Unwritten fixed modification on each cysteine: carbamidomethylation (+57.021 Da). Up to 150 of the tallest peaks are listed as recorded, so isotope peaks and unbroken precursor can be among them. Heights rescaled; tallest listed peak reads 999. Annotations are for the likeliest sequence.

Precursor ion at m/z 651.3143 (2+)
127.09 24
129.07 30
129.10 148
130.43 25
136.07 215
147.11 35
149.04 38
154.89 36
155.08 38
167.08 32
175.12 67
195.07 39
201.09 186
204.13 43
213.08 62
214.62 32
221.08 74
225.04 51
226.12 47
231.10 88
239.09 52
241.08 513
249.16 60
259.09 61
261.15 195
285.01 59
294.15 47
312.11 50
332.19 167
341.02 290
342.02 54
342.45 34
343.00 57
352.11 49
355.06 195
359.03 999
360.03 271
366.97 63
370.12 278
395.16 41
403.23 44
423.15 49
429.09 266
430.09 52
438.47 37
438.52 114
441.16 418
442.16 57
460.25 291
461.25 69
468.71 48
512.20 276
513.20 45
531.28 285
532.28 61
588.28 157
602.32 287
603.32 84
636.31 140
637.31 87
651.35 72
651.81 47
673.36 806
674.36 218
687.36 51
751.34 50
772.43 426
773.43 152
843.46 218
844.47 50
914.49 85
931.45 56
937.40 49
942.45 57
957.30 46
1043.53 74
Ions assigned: 147.11 y1 +K, 204.13 y2 +G, 261.15 y3 +G, 332.19 y4 +A, 403.23 y5 +A, 460.25 y6 +G, 531.28 y7 +A, 602.32 y8 +A, 673.36 y9 +A, 772.43 y10 +V, 843.46 y11 +A, 914.49 y12 +A, 1043.53 y13 +E, 259.09 b2 +EE, 129.10 y1-H2O, 241.08 b2-H2O, 370.12 b3-H2O, 441.16 b4-H2O, 512.20 b5-H2O, 231.10 a2, 129.07 int. AG, 201.09 int. EA, 442.16 b4-H2O 13C, 461.25 y6 13C, 513.20 b5-H2O 13C, 532.28 y7 13C, 603.32 y8 13C, 674.36 y9 13C, 773.43 y10 13C, 844.47 y11 13C
Assignment: EEEAAVAAAGAAGGK
Conf.: secure
Lower-ranked matches: none
Chemical formula: C53H88N16O22; Monoisotopic mass: 1300.6259 Da; Error: -9.1 ppm; Cleavages seen: 13 of 14; Taxon: Homo sapiens; Measured neutral mass: 1300.614 Da; Order not fixed by the main ion series: none

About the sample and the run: The origin of the sample is Homo sapiens. Peptides were fragmented with HCD.